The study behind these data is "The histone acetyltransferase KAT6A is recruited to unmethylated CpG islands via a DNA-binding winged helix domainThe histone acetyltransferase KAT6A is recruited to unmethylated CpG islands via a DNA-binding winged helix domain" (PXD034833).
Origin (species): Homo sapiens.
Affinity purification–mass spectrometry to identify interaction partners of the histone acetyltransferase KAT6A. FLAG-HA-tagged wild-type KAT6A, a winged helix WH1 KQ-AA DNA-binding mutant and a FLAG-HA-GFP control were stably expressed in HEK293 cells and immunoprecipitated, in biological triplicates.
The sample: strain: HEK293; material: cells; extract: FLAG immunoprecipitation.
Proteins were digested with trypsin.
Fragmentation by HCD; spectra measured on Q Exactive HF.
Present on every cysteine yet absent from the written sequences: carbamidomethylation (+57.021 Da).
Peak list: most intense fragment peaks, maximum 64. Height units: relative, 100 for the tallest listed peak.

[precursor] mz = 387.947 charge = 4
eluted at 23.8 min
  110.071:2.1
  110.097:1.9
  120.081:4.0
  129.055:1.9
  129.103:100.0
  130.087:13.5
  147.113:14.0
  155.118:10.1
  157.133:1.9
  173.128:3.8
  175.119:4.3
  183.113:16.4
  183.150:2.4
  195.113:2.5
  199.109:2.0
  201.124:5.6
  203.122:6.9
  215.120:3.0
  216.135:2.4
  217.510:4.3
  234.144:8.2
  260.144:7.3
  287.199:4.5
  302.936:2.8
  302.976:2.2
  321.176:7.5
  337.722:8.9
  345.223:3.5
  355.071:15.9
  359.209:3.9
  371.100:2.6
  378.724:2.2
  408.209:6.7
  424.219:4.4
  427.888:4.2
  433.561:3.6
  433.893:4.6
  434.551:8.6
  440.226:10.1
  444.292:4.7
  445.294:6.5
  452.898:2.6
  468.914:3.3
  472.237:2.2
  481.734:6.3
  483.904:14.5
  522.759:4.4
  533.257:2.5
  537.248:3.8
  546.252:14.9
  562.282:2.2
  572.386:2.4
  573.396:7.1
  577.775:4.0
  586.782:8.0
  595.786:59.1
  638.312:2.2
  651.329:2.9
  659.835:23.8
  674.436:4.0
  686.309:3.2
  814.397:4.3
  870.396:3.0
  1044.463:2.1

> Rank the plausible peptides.
#1 VMKVEDREGPSSSK: 99%

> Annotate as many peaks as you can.
129.10 is y1-H2O; 130.09 is y1-NH3; 147.11 is y1; 203.12 is a2; 216.14 is y2-H2O; 234.14 is y2; 260.14 is internal MK; 321.18 is y3; 359.21 is b3; 408.21 is y4; 424.22 is y8 2+; 440.23 is y12 3+; 472.24 is internal KVED; 481.73 is y9 2+; 483.90 is y13 3+; 522.76 is b9 2+; 537.25 is y10-H2O 2+; 546.25 is y10 2+; 562.28 is y6; 586.78 is y11-H2O 2+; 595.79 is y11 2+; 651.33 is y12-NH3 2+; 659.84 is y12 2+

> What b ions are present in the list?
b3 and b9.

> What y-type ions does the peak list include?
y1, y2, y3, y4, y6, y8, y9, y10, y11, y12 and y13.

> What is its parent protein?
Protein deacetylase HDAC6 (HDAC6, Q9UBN7), residues 836 to 849.

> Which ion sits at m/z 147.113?
m/z 147.113 is labelled y1, which refers to the last residue (K), charge 1+.